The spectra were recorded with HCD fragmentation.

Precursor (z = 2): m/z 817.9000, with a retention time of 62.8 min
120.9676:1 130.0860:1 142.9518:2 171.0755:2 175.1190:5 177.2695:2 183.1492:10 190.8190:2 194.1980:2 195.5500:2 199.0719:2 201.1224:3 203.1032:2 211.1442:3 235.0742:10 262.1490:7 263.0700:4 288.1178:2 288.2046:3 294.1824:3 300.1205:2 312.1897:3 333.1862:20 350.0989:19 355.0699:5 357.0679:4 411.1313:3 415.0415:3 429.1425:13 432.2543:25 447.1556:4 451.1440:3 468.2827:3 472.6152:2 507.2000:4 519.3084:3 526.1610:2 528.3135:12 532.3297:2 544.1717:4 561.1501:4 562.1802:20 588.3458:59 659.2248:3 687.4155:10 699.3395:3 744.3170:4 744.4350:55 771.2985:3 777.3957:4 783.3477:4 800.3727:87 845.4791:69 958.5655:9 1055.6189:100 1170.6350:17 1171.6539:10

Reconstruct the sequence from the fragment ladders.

The 2+ precursor ion, m/z 817.9000, has neutral mass 1633.785 Da.

y series, C-terminal residue first, counted from water plus a proton (19.018):
y1 175.1190: +156.1012 = R
y2 262.1490: +87.0300 = S
y3 333.1862: +71.0372 = A
y4 432.2543: +99.0681 = V
y 588.3458: +156.0915 = a gap, perhaps R, or G + V
y 687.4155: +99.0697 = V
y 744.4350: +57.0195 = G
y 845.4791: +101.0441 = T
y 958.5655: +113.0864 = L/I
y 1055.6189: +97.0534 = P
y 1170.6350: +115.0161 = D
Taking the last y ion from MH+ leaves 464.16 = unidentified residues

Partial sequence: {464.16}DPLTGV{156.0915}VASR. Any L could be I.

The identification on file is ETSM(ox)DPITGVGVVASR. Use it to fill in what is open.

ETSM(ox) weighs 464.158, for the gap of 464.16.
GV weighs 156.090, for the gap of 156.0915.
Calculated mass 1633.798 Da; observed 1633.785 Da.

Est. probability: 99%
Ions assigned:
175.12,y1 +R
262.15,y2 +S
333.19,y3 +A
432.25,y4 +V
588.35,y6 +GV
687.42,y7 +V
744.44,y8 +G
845.48,y9 +T
958.57,y10 +I
1055.62,y11 +P
528.31,y11++
1170.64,y12 +D
519.31,y11-H2O++
300.12,b3-H2O
447.16,b4-H2O
562.18,b5-H2O
659.22,b6-H2O
203.10,a2
183.15,int. PI-CO
211.14,int. PI
235.07,int. SM(ox)
263.07,int. M(ox)D
294.18,int. PIT-H2O
312.19,int. PIT
350.10,int. SM(ox)D
468.28,int. PITGV